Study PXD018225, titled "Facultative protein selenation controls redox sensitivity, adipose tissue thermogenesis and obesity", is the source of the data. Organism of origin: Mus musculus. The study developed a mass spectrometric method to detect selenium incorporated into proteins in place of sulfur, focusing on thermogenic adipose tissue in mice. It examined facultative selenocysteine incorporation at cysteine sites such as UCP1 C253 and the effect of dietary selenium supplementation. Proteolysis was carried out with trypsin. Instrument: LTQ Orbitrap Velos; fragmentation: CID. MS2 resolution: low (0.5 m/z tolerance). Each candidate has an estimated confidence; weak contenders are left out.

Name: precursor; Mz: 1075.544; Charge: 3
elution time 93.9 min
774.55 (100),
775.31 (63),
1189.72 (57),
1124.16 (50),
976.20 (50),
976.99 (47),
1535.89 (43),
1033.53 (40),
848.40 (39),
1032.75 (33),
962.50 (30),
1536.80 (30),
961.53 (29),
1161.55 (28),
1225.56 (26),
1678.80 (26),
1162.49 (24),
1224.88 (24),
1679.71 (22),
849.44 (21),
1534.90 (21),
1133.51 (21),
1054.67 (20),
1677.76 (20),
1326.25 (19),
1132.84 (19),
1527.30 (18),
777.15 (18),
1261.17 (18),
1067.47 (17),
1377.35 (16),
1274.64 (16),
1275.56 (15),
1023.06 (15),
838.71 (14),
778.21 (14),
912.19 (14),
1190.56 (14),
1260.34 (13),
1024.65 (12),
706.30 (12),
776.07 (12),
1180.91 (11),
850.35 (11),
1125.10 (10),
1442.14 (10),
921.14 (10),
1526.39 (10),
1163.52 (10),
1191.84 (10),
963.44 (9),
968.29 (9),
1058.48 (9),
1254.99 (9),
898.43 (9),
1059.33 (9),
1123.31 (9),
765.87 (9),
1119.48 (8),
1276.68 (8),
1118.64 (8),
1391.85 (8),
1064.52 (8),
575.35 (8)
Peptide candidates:
* [TMT6plex]-NEMNC[Nethylmaleimide]K[TMT6plex]EDQFQLSLLAAMGNTQR | 90%
PTMs: a TMT 6/10/11-plex tag on the N-terminus, N-ethylmaleimide on C5 and a TMT 6/10/11-plex tag on K6
Elemental formula: C130[13C]8H224N36[15N]2O44S3
Calculated monoisotopic mass: 3223.5830 Da
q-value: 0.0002
Protein: Coatomer subunit beta (Copb1, Q9JIF7)
Species: Mus musculus
Order taken from the database: N1-D8, Q9-Q11, S13-L14, G19-R23
Peak identities:
774.55 (100) <b(8)^2>,
775.31 (63) <unassigned>,
1189.72 (57) <unassigned>,
1124.16 (50) <unassigned>,
976.20 (50) <b(11)^2>,
976.99 (47) <unassigned>,
1535.89 (43) <unassigned>,
1033.53 (40) <unassigned>,
848.40 (39) <y(8)>,
1032.75 (33) <b(12)^2>,
962.50 (30) <unassigned>,
1536.80 (30) <unassigned>,
961.53 (29) <y(9) or y(17)^2>,
1161.55 (28) <y(11)>,
1225.56 (26) <unassigned>,
1678.80 (26) <y(15) isotope>,
1162.49 (24) <y(11) isotope>,
1224.88 (24) <b(16)^2>,
1679.71 (22) <unassigned>,
849.44 (21) <y(8) isotope>,
1534.90 (21) <unassigned>,
1133.51 (21) <unassigned>,
1054.67 (20) <unassigned>,
1677.76 (20) <y(15)>,
1326.25 (19) <unassigned>,
1132.84 (19) <b(14)^2>,
1527.30 (18) <unassigned>,
777.15 (18) <y(7)>,
1261.17 (18) <unassigned>,
1067.47 (17) <unassigned>,
1377.35 (16) <unassigned>,
1274.64 (16) <y(12)>,
1275.56 (15) <y(12) isotope>,
1023.06 (15) <unassigned>,
838.71 (14) <unassigned>,
778.21 (14) <unassigned>,
912.19 (14) <b(10)^2 or y(21)-18^3>,
1190.56 (14) <unassigned>,
1260.34 (13) <b(17)^2>,
1024.65 (12) <unassigned>,
706.30 (12) <y(6)>,
776.07 (12) <unassigned>,
1180.91 (11) <unassigned>,
850.35 (11) <unassigned>,
1125.10 (10) <unassigned>,
1442.14 (10) <unassigned>,
921.14 (10) <unassigned>,
1526.39 (10) <unassigned>,
1163.52 (10) <unassigned>,
1191.84 (10) <unassigned>,
963.44 (9) <unassigned>,
968.29 (9) <unassigned>,
1058.48 (9) <unassigned>,
1254.99 (9) <unassigned>,
898.43 (9) <unassigned>,
1059.33 (9) <unassigned>,
1123.31 (9) <unassigned>,
765.87 (9) <unassigned>,
1119.48 (8) <unassigned>,
1276.68 (8) <unassigned>,
1118.64 (8) <unassigned>,
1391.85 (8) <unassigned>,
1064.52 (8) <unassigned>,
575.35 (8) <y(5)>